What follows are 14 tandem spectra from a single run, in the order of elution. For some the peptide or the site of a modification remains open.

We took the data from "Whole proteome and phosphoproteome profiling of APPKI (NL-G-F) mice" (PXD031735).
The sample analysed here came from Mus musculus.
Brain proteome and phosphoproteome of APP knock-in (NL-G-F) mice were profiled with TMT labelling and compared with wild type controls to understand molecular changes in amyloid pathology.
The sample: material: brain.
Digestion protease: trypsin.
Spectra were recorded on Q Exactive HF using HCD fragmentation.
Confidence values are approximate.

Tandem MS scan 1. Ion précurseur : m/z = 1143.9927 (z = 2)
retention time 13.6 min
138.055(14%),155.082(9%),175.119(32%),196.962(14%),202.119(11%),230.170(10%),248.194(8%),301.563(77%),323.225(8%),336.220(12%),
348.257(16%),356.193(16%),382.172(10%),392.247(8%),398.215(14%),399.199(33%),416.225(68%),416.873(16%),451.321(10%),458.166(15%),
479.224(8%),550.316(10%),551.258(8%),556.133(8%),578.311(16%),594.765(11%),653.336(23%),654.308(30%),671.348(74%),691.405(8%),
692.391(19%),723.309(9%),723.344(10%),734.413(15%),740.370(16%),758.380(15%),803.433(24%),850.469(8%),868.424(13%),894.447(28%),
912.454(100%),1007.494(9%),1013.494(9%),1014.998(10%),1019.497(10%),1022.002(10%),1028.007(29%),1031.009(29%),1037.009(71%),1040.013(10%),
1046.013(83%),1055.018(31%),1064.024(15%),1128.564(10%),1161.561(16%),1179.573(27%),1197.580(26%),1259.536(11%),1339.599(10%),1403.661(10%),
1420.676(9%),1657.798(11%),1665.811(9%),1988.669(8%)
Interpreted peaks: 175.119 (y1+), 392.247 (b1+), 398.215 (y4-H2O+), 399.199 (y4-NH3+), 416.225 (y4+), 550.316 (a3+), 578.311 (b3+), 653.336 (y7-H2O+), 671.348 (y7+), 734.413 (b4+), 740.370 (y8-H2O+), 758.380 (y8+), 803.433 (b5-H3PO4+), 894.447 (y10-H2O+), 912.454 (y10+)
First choice: [+304.2071]-SGERS[+79.9663]GYSS[+79.9663]PGSPGTPGSR
Estimated probability: 30%
Other possibilities: [+304.2071]-SGERSGYSS[+79.9663]PGS[+79.9663]PGTPGSR (prob. 25%); [+304.2071]-SGERSGYS[+79.9663]S[+79.9663]PGSPGTPGSR (prob. 15%); [+304.2071]-SGERSGY[+79.9663]SS[+79.9663]PGSPGTPGSR (prob. 10%)
Neutral mass: 2285.971 Da

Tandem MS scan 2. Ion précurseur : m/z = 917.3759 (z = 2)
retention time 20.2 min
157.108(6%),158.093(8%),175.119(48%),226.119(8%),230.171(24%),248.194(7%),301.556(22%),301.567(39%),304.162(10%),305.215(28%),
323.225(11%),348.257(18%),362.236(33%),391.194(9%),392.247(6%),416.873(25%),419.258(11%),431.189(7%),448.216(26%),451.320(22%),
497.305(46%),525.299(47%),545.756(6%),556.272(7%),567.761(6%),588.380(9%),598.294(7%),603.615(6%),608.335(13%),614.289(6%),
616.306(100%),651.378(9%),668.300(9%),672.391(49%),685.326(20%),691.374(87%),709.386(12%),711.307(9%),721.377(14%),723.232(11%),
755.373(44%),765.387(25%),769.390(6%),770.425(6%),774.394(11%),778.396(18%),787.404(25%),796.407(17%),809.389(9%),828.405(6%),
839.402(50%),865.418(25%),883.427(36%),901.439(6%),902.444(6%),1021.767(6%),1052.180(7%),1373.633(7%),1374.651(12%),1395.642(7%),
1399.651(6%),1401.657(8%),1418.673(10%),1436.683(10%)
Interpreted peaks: 157.108 (y1-H2O+), 158.093 (y1-NH3+), 175.119 (y1+), 226.119 (int PAG), 304.162 (y2+), 305.215 (whole tag), 362.236 (b1+), 391.194 (y3+), 431.189 (y4-NH3+), 448.216 (y4+), 497.305 (a2+), 525.299 (b2+), 598.294 (y6-H2O+), 608.335 (b3-CH4SO+), 616.306 (y6+), 685.326 (y7-H3PO4+), 755.373 (b4-H3PO4+), 883.427 (y9-H3PO4+)
First choice: [+304.2071]-GYM[+15.9949]T[+79.9663]PTS[+79.9663]PAGSER
Estimated probability: 98%
Other possibilities: -
Monoisotopic mass: 1832.7378 Da
Share of listed intensity explained: 41%
Cleavages seen: 7 of 12
Neutral mass: 1832.737 Da

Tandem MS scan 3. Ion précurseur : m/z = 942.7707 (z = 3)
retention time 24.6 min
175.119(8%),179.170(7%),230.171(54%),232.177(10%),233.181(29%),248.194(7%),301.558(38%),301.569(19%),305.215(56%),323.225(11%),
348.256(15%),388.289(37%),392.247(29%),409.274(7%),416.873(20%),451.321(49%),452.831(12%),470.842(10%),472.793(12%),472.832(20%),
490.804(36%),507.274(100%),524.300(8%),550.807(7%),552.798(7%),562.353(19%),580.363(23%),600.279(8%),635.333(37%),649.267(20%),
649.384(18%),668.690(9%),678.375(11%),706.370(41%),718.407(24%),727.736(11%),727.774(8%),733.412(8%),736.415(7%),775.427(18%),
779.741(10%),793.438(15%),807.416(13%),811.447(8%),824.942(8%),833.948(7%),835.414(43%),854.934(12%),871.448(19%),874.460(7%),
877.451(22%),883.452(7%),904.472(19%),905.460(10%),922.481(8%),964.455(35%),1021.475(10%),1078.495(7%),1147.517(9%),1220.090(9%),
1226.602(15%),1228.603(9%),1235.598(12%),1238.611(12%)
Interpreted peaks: 305.215 (whole tag), 392.247 (b1+), 451.321 (y1+), 507.274 (b2+), 562.353 (y2-H2O+), 580.363 (y2+), 635.333 (b3+), 649.384 (y3-H3PO4+), 678.375 (a4+), 706.370 (b4+), 736.415 (y4-H3PO4+), 793.438 (y5-H3PO4+), 807.416 (a5+), 835.414 (b5+), 854.934 (b11-H3PO4++), 922.481 (y6-H3PO4+), 964.455 (b6+), 1021.475 (b7+), 1078.495 (b8+), 1147.517 (b9-H3PO4+)
First choice: [+304.2071]-SDQAEEGGS[+79.9663]EK[+304.2071]EGSS[+79.9663]EK[+304.2071]
Estimated probability: 90%
Other possibilities: [+304.2071]-SDQAEEGGS[+79.9663]EK[+304.2071]EGS[+79.9663]SEK[+304.2071] (prob. 10%)
Monoisotopic mass: 2825.2827 Da
Share of listed intensity explained: 45%
Cleavages seen: 10 of 16
Neutral mass: 2825.290 Da

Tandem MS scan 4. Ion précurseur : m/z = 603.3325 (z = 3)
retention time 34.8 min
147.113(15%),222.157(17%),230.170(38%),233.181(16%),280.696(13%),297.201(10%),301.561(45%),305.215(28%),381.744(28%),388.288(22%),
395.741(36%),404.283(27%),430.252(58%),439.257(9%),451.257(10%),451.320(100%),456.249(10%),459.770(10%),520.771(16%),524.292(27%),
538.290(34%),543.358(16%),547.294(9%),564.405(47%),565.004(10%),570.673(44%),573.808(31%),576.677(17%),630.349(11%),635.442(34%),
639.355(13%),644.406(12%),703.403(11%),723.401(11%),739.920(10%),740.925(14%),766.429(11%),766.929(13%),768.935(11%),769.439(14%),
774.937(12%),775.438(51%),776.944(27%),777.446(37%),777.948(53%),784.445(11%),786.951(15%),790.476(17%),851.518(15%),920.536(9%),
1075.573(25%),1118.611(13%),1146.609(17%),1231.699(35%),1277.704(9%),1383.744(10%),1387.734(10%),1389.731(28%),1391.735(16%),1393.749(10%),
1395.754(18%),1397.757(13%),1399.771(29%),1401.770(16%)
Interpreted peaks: 280.696 (b2++), 305.215 (whole tag), 395.741 (b4++), 404.283 (b1+), 430.252 (b5-H3PO4++), 451.320 (y1+), 538.290 (b7-H3PO4++), 543.358 (b2-NH3+), 564.405 (y2+), 570.673 (parent-H3PO4+++), 573.808 (b8-H3PO4++), 630.349 (b9-H3PO4++), 635.442 (y3+), 644.406 (b3-NH3+), 790.476 (b4+), 851.518 (y5+), 920.536 (y6-H3PO4+), 1075.573 (b7-H3PO4+), 1146.609 (b8-H3PO4+)
First choice: [+304.2071]-VRTES[+79.9663]SEALK[+304.2071]
Estimated probability: 98%
Other possibilities: -
Monoisotopic mass: 1806.9738 Da
Share of listed intensity explained: 41%
Cleavages seen: 7 of 9
Neutral mass: 1806.976 Da

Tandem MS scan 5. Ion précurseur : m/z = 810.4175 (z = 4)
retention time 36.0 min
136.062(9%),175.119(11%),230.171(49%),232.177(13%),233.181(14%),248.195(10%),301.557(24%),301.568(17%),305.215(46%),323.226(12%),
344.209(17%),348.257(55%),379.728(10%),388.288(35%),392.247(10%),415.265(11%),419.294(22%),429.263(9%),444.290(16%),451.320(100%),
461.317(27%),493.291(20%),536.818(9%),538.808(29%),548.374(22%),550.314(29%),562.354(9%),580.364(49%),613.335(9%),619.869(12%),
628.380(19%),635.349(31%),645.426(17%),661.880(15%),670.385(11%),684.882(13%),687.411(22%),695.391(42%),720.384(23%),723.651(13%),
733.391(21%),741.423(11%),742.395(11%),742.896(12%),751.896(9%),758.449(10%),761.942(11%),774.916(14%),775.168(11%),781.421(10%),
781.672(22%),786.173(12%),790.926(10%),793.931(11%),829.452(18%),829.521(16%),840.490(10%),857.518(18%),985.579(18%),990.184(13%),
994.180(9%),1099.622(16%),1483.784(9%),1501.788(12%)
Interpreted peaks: 305.215 (whole tag), 344.209 (b3++), 379.728 (b4++), 429.263 (b5++), 451.320 (y1+), 461.317 (b1+), 493.291 (b6++), 550.314 (b7++), 562.354 (y2-H2O+), 580.364 (y2+), 619.869 (y5-NH3++), 628.380 (y5++), 635.349 (b9-H3PO4++), 670.385 (b3-NH3+), 684.882 (b10-H3PO4++), 687.411 (b3+), 695.391 (y3+), 741.423 (b4-NH3+), 742.395 (b11-H3PO4++), 742.896 (b11-H3PO4++ iso1), 758.449 (b4+), 793.931 (y8++), 829.452 (y9++), 829.521 (a5+), 840.490 (b5-NH3+), 857.518 (b5+), 985.579 (b6+), 1099.622 (b7+), 1483.784 (b11-H3PO4+)
First choice: [+304.2071]-RPEAVQNTS[+79.9663]VDASEDQK[+304.2071]DEK[+304.2071]
Estimated probability: 80%
Other possibilities: [+304.2071]-RPEAVQNT[+79.9663]SVDASEDQK[+304.2071]DEK[+304.2071] (prob. 20%)
Neutral mass: 3237.641 Da

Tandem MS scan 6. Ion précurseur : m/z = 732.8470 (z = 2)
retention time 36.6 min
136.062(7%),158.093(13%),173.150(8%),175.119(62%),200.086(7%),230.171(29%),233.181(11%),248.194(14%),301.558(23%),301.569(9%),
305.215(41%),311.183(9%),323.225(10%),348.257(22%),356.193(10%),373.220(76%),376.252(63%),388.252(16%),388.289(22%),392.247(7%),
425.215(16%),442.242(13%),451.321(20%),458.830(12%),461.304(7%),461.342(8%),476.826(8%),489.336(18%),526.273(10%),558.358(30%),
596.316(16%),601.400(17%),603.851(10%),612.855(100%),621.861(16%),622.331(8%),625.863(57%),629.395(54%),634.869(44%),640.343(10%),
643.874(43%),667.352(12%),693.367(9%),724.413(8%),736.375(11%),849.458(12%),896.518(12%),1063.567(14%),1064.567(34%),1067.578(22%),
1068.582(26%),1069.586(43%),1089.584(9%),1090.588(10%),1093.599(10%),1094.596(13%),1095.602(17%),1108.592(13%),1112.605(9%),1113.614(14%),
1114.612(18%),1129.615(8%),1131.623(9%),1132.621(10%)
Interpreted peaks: 158.093 (y1-NH3+), 175.119 (y1+), 305.215 (whole tag), 348.257 (a1+), 356.193 (y3-NH3+), 373.220 (y3+), 376.252 (b1+), 442.242 (y4-H3PO4+), 461.342 (a2+), 489.336 (b2+), 558.358 (b3-H3PO4+), 629.395 (b4-H3PO4+), 640.343 (y6-H3PO4+)
First choice: [+304.2071]-AIS[+79.9663]APTS[+79.9663]PTR
Estimated probability: 95%
Other possibilities: -
Monoisotopic mass: 1463.6747 Da
Share of listed intensity explained: 32%
Cleavages seen: 4 of 9
Neutral mass: 1463.679 Da

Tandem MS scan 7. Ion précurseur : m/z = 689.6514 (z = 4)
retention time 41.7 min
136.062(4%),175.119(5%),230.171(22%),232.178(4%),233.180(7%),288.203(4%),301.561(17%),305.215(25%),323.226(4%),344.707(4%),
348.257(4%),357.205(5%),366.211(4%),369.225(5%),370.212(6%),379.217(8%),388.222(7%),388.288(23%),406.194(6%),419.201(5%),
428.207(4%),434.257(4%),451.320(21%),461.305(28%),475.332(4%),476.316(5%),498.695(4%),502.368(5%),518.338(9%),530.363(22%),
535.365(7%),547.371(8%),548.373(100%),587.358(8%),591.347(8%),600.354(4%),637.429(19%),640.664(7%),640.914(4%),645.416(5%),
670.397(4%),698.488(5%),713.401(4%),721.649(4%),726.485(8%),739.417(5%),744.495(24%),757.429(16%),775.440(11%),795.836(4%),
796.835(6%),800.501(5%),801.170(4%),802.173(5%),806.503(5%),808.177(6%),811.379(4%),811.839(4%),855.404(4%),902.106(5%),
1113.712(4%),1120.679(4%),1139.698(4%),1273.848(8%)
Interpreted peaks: 305.215 (whole tag), 344.707 (b4-H3PO4++), 428.207 (b5-H3PO4++), 451.320 (y1+), 518.338 (b2+), 530.363 (y2-H2O+), 548.373 (y2+), 587.358 (b3-H3PO4+), 637.429 (y6++), 726.485 (y4-H2O+), 744.495 (y4+), 855.404 (b5-H3PO4+), 902.106 (y8++), 1273.848 (y6+)
First choice: [+304.2071]-GRS[+79.9663]TS[+79.9663]PK[+304.2071]PK[+304.2071]PVPK[+304.2071]
Estimated probability: 85%
Other possibilities: [+304.2071]-GRST[+79.9663]S[+79.9663]PK[+304.2071]PK[+304.2071]PVPK[+304.2071] (prob. 15%)
Monoisotopic mass: 2754.5705 Da
Share of listed intensity explained: 43%
Cleavages seen: 6 of 12
Neutral mass: 2754.576 Da

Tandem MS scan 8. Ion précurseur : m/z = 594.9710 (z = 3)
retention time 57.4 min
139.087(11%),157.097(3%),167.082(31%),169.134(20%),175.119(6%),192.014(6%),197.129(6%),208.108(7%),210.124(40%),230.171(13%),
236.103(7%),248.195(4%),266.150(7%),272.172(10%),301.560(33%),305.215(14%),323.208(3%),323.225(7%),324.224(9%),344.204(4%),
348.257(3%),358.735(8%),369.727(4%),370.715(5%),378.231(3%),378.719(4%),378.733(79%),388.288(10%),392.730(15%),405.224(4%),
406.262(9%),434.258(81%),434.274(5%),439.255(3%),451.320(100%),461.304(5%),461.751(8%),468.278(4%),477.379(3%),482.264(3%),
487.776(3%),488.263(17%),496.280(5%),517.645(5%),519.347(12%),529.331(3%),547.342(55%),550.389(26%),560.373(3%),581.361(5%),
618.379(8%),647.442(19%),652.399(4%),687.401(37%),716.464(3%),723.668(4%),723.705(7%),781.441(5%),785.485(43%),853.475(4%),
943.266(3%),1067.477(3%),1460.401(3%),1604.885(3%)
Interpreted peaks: 169.134 (int PV-CO), 197.129 (int PV), 305.215 (whole tag), 324.224 (y3++), 358.735 (y4-H3PO4++), 406.262 (a1+), 434.258 (b1+), 451.320 (y1+), 519.347 (a2+), 529.331 (b2-H2O+), 547.342 (b2+), 550.389 (y2+), 618.379 (b3+), 647.442 (y3+), 687.401 (b4-H3PO4+), 716.464 (y4-H3PO4+)
First choice: [+304.2071]-EIAS[+79.9663]PSS[+79.9663]PVK[+304.2071]
Estimated probability: 98%
Other possibilities: -
Monoisotopic mass: 1781.8863 Da
Share of listed intensity explained: 47%
Cleavages seen: 6 of 9
Neutral mass: 1781.891 Da

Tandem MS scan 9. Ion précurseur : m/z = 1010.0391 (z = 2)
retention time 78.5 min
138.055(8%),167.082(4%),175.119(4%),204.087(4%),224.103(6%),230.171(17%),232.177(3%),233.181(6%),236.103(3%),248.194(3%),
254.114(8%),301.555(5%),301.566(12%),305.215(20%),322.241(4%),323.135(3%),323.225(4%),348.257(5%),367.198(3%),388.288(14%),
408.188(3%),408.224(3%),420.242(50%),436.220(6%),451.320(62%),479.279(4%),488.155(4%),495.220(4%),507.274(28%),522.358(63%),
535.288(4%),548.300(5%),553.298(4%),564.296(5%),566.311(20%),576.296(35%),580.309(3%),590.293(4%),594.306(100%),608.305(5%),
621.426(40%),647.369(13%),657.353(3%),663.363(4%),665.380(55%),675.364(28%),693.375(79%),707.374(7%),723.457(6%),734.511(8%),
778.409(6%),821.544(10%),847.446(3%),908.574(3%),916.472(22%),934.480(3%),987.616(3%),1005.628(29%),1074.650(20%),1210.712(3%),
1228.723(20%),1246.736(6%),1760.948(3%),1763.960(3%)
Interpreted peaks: 305.215 (whole tag), 420.242 (b1+), 451.320 (y1+), 479.279 (a2+), 507.274 (b2+), 522.358 (y2+), 566.311 (a3+), 576.296 (b3-H2O+), 594.306 (b3+), 621.426 (y3+), 665.380 (a4+), 675.364 (b4-H2O+), 693.375 (b4+), 734.511 (y4+), 821.544 (y5+), 847.446 (b6+), 908.574 (y6+), 916.472 (b7-H3PO4+), 987.616 (y7-H2O+), 1005.628 (y7+), 1074.650 (y8-H3PO4+), 1228.723 (y10-H3PO4+)
First choice: [+304.2071]-DSSVPGS[+79.9663]PSSIVAK[+304.2071]
Estimated probability: 99%
Other possibilities: -
Monoisotopic mass: 2018.0582 Da
Share of listed intensity explained: 76%
Cleavages seen: 12 of 13
Neutral mass: 2018.064 Da

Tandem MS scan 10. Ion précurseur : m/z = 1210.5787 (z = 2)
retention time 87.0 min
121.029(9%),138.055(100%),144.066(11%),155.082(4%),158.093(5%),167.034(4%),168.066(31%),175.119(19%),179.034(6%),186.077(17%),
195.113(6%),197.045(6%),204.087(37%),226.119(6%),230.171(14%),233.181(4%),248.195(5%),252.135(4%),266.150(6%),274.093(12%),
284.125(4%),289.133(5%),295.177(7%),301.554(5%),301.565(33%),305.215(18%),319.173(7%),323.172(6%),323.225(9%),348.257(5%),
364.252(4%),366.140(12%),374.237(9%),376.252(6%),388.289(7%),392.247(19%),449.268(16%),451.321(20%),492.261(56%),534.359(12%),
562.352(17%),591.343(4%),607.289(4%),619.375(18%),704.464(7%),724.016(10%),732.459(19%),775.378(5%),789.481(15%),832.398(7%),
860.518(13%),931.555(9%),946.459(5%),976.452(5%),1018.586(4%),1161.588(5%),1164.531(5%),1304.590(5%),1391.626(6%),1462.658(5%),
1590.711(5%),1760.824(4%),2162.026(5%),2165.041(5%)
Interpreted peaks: 158.093 (y1-NH3+), 175.119 (y1+), 226.119 (int GPA), 284.125 (int PAD), 289.133 (y2-NH3+), 305.215 (whole tag), 364.252 (a1+), 392.247 (b1+), 449.268 (b2+), 492.261 (y4+), 534.359 (a3+), 562.352 (b3+), 607.289 (y5+), 619.375 (b4+), 704.464 (a5+), 732.459 (b5+), 775.378 (y7+), 789.481 (b6+), 832.398 (y8+), 860.518 (b7+), 931.555 (b8+), 976.452 (y10+), 1018.586 (b9+), 1161.588 (parent-H3PO4++), 1164.531 (y12+), 1304.590 (y14-H3PO4+), 1391.626 (y15-H3PO4+), 1462.658 (y16-H3PO4+), 1590.711 (y18-H3PO4+), 1760.824 (y20-H3PO4+)
First choice: [+304.2071]-SGLGLGAASAS[+79.9663]TSGSGPADSVMR
Estimated probability: 90%
Other possibilities: -
Monoisotopic mass: 2419.1375 Da
Share of listed intensity explained: 43%
Cleavages seen: 16 of 22
Neutral mass: 2419.143 Da

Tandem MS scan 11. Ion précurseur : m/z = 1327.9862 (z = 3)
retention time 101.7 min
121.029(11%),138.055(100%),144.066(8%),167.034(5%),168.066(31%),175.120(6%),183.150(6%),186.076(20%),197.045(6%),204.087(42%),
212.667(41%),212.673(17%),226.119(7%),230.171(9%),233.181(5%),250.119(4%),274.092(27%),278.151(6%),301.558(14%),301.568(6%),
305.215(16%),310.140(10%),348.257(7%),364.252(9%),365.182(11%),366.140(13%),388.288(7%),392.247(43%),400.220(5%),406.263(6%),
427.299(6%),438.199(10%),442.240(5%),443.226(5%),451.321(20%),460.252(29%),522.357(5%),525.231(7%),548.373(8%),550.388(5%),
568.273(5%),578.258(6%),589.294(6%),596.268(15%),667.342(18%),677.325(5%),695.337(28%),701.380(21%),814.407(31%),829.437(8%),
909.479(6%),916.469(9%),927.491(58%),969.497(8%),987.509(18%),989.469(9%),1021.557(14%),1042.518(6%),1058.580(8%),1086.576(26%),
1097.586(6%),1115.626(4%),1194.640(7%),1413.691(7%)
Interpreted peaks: 175.120 (y1+), 305.215 (whole tag), 310.140 (int PPD), 364.252 (a1+), 392.247 (b1+), 438.199 (int PPDQ), 442.240 (y4-H2O+), 443.226 (y4-NH3+), 460.252 (y4+), 525.231 (int PPDQS), 589.294 (y5+), 596.268 (int PPDQSA), 701.380 (b4+), 814.407 (y7+), 829.437 (b5+), 909.479 (y8-H2O+), 916.469 (b6+), 927.491 (y8+), 969.497 (b7-H2O+), 987.509 (b7+), 1021.557 (y15++), 1042.518 (y9+), 1058.580 (a8+), 1086.576 (b8+), 1413.691 (y12+)
First choice: [+304.2071]-SPPDQSAVPNT[+79.9663]PPST[+79.9663]PVK[+304.2071]LEEDLPQEPTSR
Estimated probability: 55%
Other possibilities: [+304.2071]-SPPDQSAVPNT[+79.9663]PPS[+79.9663]TPVK[+304.2071]LEEDLPQEPTSR (prob. 25%); [+304.2071]-SPPDQSAVPNTPPS[+79.9663]T[+79.9663]PVK[+304.2071]LEEDLPQEPTSR (prob. 15%)
Neutral mass: 3980.937 Da

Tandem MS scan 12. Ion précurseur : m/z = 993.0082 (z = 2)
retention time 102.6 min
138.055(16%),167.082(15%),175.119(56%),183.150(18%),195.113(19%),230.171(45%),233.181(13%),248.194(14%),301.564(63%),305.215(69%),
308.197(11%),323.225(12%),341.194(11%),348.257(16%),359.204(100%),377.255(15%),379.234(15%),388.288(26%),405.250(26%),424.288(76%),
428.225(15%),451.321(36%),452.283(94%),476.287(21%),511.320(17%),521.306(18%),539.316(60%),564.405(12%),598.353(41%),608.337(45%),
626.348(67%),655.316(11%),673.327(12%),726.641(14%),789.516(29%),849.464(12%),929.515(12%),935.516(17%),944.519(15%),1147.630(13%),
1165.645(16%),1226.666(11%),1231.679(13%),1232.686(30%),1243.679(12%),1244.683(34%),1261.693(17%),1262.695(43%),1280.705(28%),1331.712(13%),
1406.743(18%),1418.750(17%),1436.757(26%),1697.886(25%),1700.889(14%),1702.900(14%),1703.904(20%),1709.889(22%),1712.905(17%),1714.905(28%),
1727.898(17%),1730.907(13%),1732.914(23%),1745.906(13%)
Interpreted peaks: 175.119 (y1+), 305.215 (whole tag), 308.197 (int PPL), 341.194 (y3-H2O+), 359.204 (y3+), 379.234 (int PPLA), 405.250 (int PPPL), 424.288 (a1+), 428.225 (y4-H3PO4+), 452.283 (b1+), 476.287 (int PPPLA), 511.320 (a2+), 521.306 (b2-H2O+), 539.316 (b2+), 598.353 (a3+), 608.337 (b3-H2O+), 626.348 (b3+), 673.327 (y7-H3PO4+), 1261.693 (y13-H3PO4+)
First choice: [+304.2071]-FSSPPPLAIGTSS[+79.9663]PSR
Estimated probability: 85%
Other possibilities: -
Monoisotopic mass: 1983.9991 Da
Share of listed intensity explained: 46%
Cleavages seen: 5 of 15
Neutral mass: 1984.002 Da

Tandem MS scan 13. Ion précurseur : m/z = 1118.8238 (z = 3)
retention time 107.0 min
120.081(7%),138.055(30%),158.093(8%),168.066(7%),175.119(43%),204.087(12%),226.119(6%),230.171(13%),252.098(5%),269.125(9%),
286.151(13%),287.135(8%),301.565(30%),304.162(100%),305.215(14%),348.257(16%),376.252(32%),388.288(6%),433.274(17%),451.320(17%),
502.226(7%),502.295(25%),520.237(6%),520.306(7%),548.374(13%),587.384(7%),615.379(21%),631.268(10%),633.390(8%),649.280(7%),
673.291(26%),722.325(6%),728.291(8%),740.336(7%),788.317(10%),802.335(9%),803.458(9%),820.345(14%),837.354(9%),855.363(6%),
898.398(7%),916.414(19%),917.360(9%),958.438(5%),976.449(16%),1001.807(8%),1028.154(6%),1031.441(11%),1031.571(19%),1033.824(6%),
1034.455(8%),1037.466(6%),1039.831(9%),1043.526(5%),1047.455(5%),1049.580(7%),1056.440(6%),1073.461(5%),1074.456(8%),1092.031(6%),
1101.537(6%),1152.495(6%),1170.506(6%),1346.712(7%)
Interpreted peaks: 120.081 (immonium F), 158.093 (y1-NH3+), 175.119 (y1+), 286.151 (y2-H2O+), 287.135 (y2-NH3+), 304.162 (y2+), 305.215 (whole tag), 348.257 (a1+), 376.252 (b1+), 433.274 (b2+), 502.226 (y4-H2O+), 502.295 (b3-H2O+), 520.237 (y4+), 520.306 (b3+), 615.379 (b4-H2O+), 631.268 (y5-H2O+), 633.390 (b4+), 649.280 (y5+), 803.458 (b6-H3PO4+), 958.438 (y8-H2O+), 976.449 (y8+), 1031.571 (b8-H3PO4+), 1073.461 (y9-H2O+), 1074.456 (y9-NH3+), 1346.712 (b11-H3PO4+)
First choice: [+304.2071]-AGSIS[+79.9663]TLDSLDFARYS[+79.9663]DDGNRETDER
Estimated probability: 20%
Other possibilities: [+304.2071]-AGSIS[+79.9663]TLDSLDFARY[+79.9663]SDDGNRETDER (prob. 20%); [+304.2071]-AGSISTLDS[+79.9663]LDFARYS[+79.9663]DDGNRETDER (prob. 15%); [+304.2071]-AGSISTLDS[+79.9663]LDFARY[+79.9663]SDDGNRETDER (prob. 10%)
Neutral mass: 3353.450 Da

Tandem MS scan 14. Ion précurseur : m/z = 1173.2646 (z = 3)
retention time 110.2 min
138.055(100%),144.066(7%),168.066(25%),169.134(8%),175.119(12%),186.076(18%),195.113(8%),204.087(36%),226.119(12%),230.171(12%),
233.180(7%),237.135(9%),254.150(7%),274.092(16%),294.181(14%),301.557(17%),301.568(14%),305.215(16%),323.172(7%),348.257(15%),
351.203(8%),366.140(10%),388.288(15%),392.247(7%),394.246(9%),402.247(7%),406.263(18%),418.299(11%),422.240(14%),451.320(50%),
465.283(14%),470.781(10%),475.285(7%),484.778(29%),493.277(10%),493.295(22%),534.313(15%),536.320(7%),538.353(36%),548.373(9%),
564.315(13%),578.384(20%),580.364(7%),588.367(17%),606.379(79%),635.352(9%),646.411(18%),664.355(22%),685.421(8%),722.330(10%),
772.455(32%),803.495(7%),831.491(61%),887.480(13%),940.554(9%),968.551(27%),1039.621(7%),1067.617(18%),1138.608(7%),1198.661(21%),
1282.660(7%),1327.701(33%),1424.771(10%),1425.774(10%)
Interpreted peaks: 195.113 (int PP), 226.119 (int PQ), 237.135 (int HV), 254.150 (int PVG), 294.181 (int PPV), 305.215 (whole tag), 351.203 (int PPVG), 406.263 (b1+), 422.240 (int PPVGA), 451.320 (y1+), 475.285 (b2-H2O+), 484.778 (b6++), 493.277 (int PPVGAA), 493.295 (b2+), 534.313 (b7++), 538.353 (y2+), 578.384 (a3+), 588.367 (b3-H2O+), 606.379 (b3+), 664.355 (b9++), 685.421 (y3+), 722.330 (int PQHVME), 772.455 (y4+), 803.495 (a5+), 831.491 (b5+), 887.480 (y5+), 940.554 (a6+), 968.551 (b6+), 1039.621 (a7+), 1067.617 (b7+), 1198.661 (b8+), 1327.701 (b9+)
First choice: [+304.2071]-TSLPQHVMEPPVGAAAAGTS[+79.9663]GSSLDSFSK[+304.2071]
Estimated probability: 30%
Other possibilities: [+304.2071]-TSLPQHVMEPPVGAAAAGTSGS[+79.9663]SLDSFSK[+304.2071] (prob. 20%); [+304.2071]-TSLPQHVMEPPVGAAAAGT[+79.9663]SGSSLDSFSK[+304.2071] (prob. 20%); [+304.2071]-TSLPQHVMEPPVGAAAAGTSGSS[+79.9663]LDSFSK[+304.2071] (prob. 20%)
Neutral mass: 3516.772 Da